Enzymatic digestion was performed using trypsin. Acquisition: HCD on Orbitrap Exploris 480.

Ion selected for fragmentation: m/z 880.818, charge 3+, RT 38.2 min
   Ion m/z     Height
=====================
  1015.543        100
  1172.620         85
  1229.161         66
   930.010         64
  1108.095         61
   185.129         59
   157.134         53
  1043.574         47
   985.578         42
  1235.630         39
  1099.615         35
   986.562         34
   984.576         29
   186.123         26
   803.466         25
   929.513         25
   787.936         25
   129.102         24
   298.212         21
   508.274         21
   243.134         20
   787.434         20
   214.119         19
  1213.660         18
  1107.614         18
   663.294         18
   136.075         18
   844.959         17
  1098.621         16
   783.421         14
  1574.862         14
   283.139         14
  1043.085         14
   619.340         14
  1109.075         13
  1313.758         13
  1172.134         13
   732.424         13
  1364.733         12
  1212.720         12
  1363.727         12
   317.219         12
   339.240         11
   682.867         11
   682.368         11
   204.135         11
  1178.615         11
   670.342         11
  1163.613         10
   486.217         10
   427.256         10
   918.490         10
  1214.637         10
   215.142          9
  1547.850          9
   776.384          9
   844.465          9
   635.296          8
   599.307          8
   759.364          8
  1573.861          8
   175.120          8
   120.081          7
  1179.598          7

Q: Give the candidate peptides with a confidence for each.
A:
1. ALLEENIVANPIKGYPDALTLTER 0.99

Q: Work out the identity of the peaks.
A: imm Y = 136.075, a2+ = 157.134, y1+ = 175.120, b2+ = 185.129, ANP internal = 283.139, b3+ = 298.212, PIK internal = 339.240, b4+ = 427.256, LEEN internal = 486.217, y9++ = 508.274, y5+ = 619.340, b6+ = 670.342, y12++ = 682.368, y12++ M+1 = 682.867, y6+ = 732.424, b7+ = 783.421, y14++ = 787.434, y14++ M+1 = 787.936, y7+ = 803.466, y15++ = 844.465, y8+ = 918.490, y17++ = 929.513, y9+ = 1015.543, y19++ = 1043.085, y21-NH3++ = 1163.613, y21++ = 1172.134, y10+ = 1178.615, y11+ = 1235.630, y12+ = 1363.727, y12+ M+1 = 1364.733, y14+ = 1573.861, y14+ M+1 = 1574.862